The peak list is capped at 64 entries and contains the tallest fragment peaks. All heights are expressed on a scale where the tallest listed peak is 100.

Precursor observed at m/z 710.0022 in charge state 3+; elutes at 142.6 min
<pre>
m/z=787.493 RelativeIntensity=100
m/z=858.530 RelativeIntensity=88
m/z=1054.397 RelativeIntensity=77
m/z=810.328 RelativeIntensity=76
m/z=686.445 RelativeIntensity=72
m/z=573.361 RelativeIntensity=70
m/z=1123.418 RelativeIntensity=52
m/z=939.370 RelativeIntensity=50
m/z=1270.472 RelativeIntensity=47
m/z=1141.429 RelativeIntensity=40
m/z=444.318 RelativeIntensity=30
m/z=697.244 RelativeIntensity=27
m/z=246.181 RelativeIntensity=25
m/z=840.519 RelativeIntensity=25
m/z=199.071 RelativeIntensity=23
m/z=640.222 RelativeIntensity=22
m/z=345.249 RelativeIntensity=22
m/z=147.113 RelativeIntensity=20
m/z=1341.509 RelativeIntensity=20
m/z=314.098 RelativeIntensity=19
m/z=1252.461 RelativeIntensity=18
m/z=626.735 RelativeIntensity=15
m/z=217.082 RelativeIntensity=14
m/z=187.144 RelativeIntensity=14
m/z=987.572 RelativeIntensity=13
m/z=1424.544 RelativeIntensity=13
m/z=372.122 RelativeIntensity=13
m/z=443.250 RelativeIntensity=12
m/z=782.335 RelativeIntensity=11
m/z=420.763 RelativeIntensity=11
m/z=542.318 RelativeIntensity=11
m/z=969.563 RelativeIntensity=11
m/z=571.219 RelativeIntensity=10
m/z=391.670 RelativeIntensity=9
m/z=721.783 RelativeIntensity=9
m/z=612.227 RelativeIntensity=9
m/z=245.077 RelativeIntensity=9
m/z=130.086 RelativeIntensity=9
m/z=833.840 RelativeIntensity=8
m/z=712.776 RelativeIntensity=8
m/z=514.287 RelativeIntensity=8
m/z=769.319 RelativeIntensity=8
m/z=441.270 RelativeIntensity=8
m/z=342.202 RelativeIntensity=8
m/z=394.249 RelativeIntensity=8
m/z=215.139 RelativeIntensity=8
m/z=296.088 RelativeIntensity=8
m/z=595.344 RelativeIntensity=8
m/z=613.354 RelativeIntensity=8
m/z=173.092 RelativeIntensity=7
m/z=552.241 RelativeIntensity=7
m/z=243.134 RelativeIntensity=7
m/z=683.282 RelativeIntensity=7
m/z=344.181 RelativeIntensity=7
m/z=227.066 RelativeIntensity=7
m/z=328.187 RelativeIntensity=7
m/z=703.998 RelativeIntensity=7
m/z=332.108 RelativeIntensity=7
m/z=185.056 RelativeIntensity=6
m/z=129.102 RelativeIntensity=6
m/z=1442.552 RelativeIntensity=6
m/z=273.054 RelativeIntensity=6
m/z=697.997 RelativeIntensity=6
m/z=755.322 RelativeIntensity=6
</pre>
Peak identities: 787.493 y7, 858.530 y8, 1054.397 b9, 810.328 b7, 686.445 y6, 573.361 y5, 1123.418 b10-H2O, 939.370 b8, 1270.472 b11, 1141.429 b10, 444.318 y4, 697.244 b6, 246.181 y2, 840.519 y8-H2O, 199.071 int(SE-H2O), 640.222 b5, 345.249 y3, 147.113 y1, 1341.509 b12, 314.098 int(EDS-H2O), 1252.461 b11-H2O, 626.735 b11-H2O++, 217.082 int(SE), 187.144 int(TL-CO), 987.572 y9, 1424.544 b13-H2O, 372.122 b3, 443.250 int(TLEV), 782.335 a7, 420.763 y8-H2O++, 969.563 y9-H2O, 571.219 b10++, 721.783 b13++, 612.227 a5, 245.077 int(ED), 130.086 y1-NH3, 833.840 b15-H2O++, 712.776 b13-H2O++, 769.319 b14-H2O++, 441.270 int(LEVV), 342.202 int(LEV), 394.249 y7++, 215.139 int(TL), 173.092 int(AT), 243.134 int(IE), 344.181 int(TLE), 227.066 int(ED-H2O), 328.187 int(EVV), 703.998 parent-H2O+++, 332.108 int(EDS), 129.102 y1-H2O, 1442.552 b13, 273.054 b2
Ranked matches:
  C[Pyro-carbamidomethyl]EVMHGIEDSEATLEVVVK	75%

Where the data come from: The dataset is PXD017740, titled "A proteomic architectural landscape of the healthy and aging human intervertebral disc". The sample under study is from Homo sapiens. Experimental condition: material: intervertebral disc; extract: 4M guanidine hydrochloride extract, tryptic peptides; fraction: high pH reversed-phase fraction 2. The proteins were cleaved with trypsin. Acquisition details: instrument Orbitrap Fusion Lumos, fragmentation HCD.